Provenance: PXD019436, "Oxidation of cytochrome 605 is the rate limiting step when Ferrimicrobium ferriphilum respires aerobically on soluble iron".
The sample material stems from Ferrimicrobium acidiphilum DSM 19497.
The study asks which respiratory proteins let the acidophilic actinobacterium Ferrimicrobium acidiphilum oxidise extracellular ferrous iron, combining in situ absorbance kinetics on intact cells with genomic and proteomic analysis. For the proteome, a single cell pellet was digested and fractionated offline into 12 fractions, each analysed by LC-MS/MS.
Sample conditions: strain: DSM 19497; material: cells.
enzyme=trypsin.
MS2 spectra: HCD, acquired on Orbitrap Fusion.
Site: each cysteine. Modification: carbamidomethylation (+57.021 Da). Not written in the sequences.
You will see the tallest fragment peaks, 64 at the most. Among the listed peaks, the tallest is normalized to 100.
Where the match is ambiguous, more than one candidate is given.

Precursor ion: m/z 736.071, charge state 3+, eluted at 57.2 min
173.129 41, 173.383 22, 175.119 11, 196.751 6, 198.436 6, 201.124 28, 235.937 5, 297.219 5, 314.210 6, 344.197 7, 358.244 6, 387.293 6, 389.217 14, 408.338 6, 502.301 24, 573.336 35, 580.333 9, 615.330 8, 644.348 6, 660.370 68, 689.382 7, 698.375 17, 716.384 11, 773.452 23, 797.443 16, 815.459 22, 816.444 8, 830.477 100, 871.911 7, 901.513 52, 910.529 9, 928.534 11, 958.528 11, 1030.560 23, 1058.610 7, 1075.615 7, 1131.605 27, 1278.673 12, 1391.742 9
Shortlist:
1. TVLTSDVVLFTEAGLSAIVDR	near certain
Mods: none | Share of listed intensity explained: 81% | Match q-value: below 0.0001 | Precursor neutral mass: 2205.191 Da
Ions assigned:
  173.129 a2
  175.119 y1
  201.124 b2
  314.210 b3
  389.217 y3
  502.301 y4
  573.336 y5
  660.370 y6
  698.375 b7-H2O
  716.384 b7
  773.452 y7
  797.443 b8-H2O
  815.459 b8
  830.477 y8
  901.513 y9
  910.529 b9-H2O
  928.534 b9
  1030.560 y10
  1075.615 b10
  1131.605 y11
  1278.673 y12
  1391.742 y13